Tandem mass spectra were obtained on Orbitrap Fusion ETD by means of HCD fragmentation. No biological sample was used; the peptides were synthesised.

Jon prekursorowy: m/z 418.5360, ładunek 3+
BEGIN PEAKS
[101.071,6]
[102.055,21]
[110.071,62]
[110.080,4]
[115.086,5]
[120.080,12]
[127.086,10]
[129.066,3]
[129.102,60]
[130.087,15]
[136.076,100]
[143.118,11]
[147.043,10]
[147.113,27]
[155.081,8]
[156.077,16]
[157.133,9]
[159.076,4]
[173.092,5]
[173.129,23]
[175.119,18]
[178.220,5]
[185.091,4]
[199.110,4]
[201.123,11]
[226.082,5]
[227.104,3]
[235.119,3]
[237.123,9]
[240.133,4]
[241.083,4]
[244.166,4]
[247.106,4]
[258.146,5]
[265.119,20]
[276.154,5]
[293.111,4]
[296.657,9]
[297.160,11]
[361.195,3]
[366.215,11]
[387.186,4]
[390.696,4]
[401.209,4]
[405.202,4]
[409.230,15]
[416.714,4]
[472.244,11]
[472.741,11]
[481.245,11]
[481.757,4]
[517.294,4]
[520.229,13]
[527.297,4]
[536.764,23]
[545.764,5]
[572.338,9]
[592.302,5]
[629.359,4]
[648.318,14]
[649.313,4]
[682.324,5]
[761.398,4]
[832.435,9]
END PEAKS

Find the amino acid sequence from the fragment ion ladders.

Taking the precursor at m/z 418.5360 with its charge of 3+, we get a neutral mass of 1252.586 Da.

y series (read from the C-terminus; start 19.018, water plus a proton):
y1 147.113: +128.095 = K
y2 276.154: +129.041 = E
y3 405.202: +129.048 = E
y4 520.229: +115.027 = D
y5 648.318: +128.089 = K
y6 761.398: +113.080 = L/I
y7 832.435: +71.037 = A
Last y ion to MH+: 421.16 = a stretch that the mass alone does not identify

Combined: [gap 421.16]ALKDEEK. These steps give only the mass of each gap. Any L could be I.

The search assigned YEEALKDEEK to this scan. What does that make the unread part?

Gap 421.16 -> YEE (421.149)
Total: 1252.582 Da calculated, 1252.586 Da from the precursor.

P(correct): 99%
Assigned peaks: y1 = 147.113 | y2 = 276.154 | y3 = 405.202 | y4 = 520.229 | y5 = 648.318 | y6 = 761.398 | y7 = 832.435 | y7++ = 416.714 | y8++ = 481.245 | y9++ = 545.764 | b2 = 293.111 | y1-H2O = 129.102 | y1-NH3 = 130.087 | y2-H2O = 258.146 | y3-H2O = 387.186 | y8-H2O++ = 472.244 | y8-NH3++ = 472.741 | y9-H2O++ = 536.764 | a2 = 265.119 | immonium E = 102.055 | immonium Y = 136.076 | y5 iso1 = 649.313